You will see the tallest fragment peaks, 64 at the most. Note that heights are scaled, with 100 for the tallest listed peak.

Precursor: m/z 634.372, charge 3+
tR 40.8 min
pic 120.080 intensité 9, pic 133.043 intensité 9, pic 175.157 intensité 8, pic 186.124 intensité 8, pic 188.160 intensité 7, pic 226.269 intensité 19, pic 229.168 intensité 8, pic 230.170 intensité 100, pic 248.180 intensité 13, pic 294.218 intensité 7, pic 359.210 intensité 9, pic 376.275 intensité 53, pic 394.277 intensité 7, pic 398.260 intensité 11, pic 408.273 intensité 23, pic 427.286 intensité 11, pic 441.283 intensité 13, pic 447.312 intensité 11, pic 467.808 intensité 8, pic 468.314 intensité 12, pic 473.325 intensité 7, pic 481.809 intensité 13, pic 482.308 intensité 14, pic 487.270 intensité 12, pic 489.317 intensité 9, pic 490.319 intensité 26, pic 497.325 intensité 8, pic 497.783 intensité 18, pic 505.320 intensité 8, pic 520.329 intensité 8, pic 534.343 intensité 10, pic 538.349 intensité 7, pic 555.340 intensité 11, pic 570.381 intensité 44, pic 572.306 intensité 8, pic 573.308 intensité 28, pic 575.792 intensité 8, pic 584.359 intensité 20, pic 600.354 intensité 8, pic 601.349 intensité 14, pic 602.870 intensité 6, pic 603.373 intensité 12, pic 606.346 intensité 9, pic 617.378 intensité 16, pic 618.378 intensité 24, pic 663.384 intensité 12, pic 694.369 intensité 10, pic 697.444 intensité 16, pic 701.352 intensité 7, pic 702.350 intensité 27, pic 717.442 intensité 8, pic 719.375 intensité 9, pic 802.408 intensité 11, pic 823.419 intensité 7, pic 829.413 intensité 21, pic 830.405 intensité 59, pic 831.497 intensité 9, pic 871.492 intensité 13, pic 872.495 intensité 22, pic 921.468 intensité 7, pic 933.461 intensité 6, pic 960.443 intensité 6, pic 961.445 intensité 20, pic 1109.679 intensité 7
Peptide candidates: {"(tmt)-K(tmt)FFVEESAEK(tmt)": "99%"}
Mods: a TMT 6/10/11-plex tag on the N-terminus, a TMT 6/10/11-plex tag on K1 and a TMT 6/10/11-plex tag on K10
Molecular formula: C80[13C]12H144N15[15N]3O24
Monoisotopic mass: 1900.0914 Da
Intensity explained: 27%
Cleavages seen: 7 of 9
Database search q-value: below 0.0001
Protein: RE1-silencing transcription factor (REST, Q13127)
Location: 185-194
Protein's organism: Homo sapiens
Measured neutral mass: 1900.094 Da
Stretches of unproven order: S7-A8
Annotated peaks: 120.080 is imm. F | 230.170 is cleaved tag | 294.218 is b1++ | 376.275 is y1 | 441.283 is b3++ | 481.809 is b4-H2O++ | 482.308 is b4-NH3++ | 505.320 is y2 | 555.340 is b5++ | 575.792 is y8-NH3++ | 663.384 is y4 | 921.468 is y6 | 1109.679 is b5

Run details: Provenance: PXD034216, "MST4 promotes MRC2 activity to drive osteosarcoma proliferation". The biological source of the sample is Homo sapiens. The sample was digested using trypsin. Fragmentation: HCD; instrument: Orbitrap Fusion.